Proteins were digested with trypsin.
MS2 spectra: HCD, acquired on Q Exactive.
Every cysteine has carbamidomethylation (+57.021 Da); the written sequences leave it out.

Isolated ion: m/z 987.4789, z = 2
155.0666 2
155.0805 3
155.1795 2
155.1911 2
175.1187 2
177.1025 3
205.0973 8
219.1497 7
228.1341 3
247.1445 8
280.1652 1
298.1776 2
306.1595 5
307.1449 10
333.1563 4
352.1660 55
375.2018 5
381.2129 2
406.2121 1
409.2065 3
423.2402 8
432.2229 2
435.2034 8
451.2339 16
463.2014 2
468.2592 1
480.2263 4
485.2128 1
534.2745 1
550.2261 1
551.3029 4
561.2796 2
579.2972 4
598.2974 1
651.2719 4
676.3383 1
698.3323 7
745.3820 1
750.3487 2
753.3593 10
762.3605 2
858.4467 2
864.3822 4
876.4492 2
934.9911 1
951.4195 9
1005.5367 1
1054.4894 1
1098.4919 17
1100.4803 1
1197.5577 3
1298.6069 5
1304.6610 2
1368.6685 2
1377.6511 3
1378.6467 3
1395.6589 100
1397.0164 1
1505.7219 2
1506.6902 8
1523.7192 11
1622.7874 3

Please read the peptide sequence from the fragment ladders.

Since the precursor at m/z 987.4789 has charge 2+, its neutral mass is 1972.943 Da.

We read the y series from the C-terminus, starting from water plus a proton (19.018):
y1 175.1187: +156.1009 = R
y2 306.1595: +131.0408 = M
y3 435.2034: +129.0439 = E
y4 550.2261: +115.0227 = D
y5 651.2719: +101.0458 = T
y6 750.3487: +99.0768 = V
y7 864.3822: +114.0335 = N
y8 951.4195: +87.0373 = S
y9 1098.4919: +147.0724 = F
y10 1197.5577: +99.0658 = V
y11 1298.6069: +101.0492 = T
y12 1395.6589: +97.0520 = P
y13 1523.7192: +128.0603 = Q
y14 1622.7874: +99.0682 = V
How far from the last y ion to MH+? 351.16 = an open gap

b ions in order from the N-terminus, measured from a proton (1.007):
b2 205.0973: +204.0900 = a gap, perhaps F + G
b3 352.1660: +147.0687 = F
b4 451.2339: +99.0679 = V
b5 579.2972: +128.0633 = Q
b6 676.3383: +97.0411 = P

The steps fix (204.0900 Da)FVQPTVFSNVTDEMR, where a mass stands for residues that they leave open.

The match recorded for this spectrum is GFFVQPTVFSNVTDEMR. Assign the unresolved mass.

204.0900: GF, 204.090 by calculation
Its calculated mass is 1972.935 Da, and the precursor gives 1972.943.

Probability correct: 0.99
Fragment assignments: 175.1187 y1 | 177.1025 a2 | 205.0973 b2 | 219.1497 int FV-CO | 228.1341 int VQ | 247.1445 int FV | 280.1652 int PTV-H2O | 298.1776 int PTV | 306.1595 y2 | 352.1660 b3 | 375.2018 int FVQ | 423.2402 a4 | 435.2034 y3 | 451.2339 b4 | 550.2261 y4 | 561.2796 b5-H2O | 579.2972 b5 | 651.2719 y5 | 676.3383 b6 | 698.3323 y12(2+) | 750.3487 y6 | 753.3593 y13-H2O(2+) | 762.3605 y13(2+) | 858.4467 b8-H2O | 864.3822 y7 | 951.4195 y8 | 1098.4919 y9 | 1197.5577 y10 | 1298.6069 y11 | 1377.6511 y12-H2O | 1378.6467 y12-NH3 | 1395.6589 y12 | 1505.7219 y13-H2O | 1506.6902 y13-NH3 | 1523.7192 y13 | 1622.7874 y14